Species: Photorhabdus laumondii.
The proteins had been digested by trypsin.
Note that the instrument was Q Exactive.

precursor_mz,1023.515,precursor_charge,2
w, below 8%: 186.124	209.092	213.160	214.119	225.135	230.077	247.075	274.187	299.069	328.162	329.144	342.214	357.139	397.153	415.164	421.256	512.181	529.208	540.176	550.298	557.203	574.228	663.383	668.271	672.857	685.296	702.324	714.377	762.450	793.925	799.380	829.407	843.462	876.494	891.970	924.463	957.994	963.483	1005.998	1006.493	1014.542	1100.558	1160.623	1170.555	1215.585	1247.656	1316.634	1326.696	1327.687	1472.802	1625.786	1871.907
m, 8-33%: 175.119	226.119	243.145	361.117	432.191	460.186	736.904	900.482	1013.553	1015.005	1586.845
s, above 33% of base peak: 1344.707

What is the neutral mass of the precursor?
(m/z − 1.00728) × 2 = 2045.015 Da.

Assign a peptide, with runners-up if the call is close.
MDNVNKPSFHNVLEFVR
Match probability: 0.99
Close rivals: none close

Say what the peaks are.
1344.707 is y11, 361.117 is b3, 1015.005 is precursor-NH3²⁺, 243.145 is internal-NK, 432.191 is a4, 460.186 is b4, 900.482 is y15²⁺, 175.119 is y1, 1586.845 is y13, 1013.553 is y8, 736.904 is y12²⁺, 574.228 is b5, 421.256 is y3, 876.494 is y7, 1014.542 is y8 M+1, 793.925 is y13²⁺, 1472.802 is y12, 672.857 is y11²⁺, 1247.656 is y10, 214.119 is internal-NV, 247.075 is b2, 663.383 is y5, 557.203 is b5-NH3, 685.296 is b6-NH3, 186.124 is internal-NV-CO, 550.298 is y4, 1327.687 is y11-NH3, 1160.623 is y9, 702.324 is b6, 329.144 is internal-DNV, 891.970 is y15-NH3²⁺, 762.450 is y6, 843.462 is y14²⁺, 213.160 is internal-VL, 1326.696 is y11-H2O, 328.162 is internal-NVN, 230.077 is internal-DN, 799.380 is b7, 274.187 is y2, 1625.786 is b14, 342.214 is internal-VNK, 957.994 is y16²⁺, 1871.907 is b16

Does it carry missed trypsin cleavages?
Zero.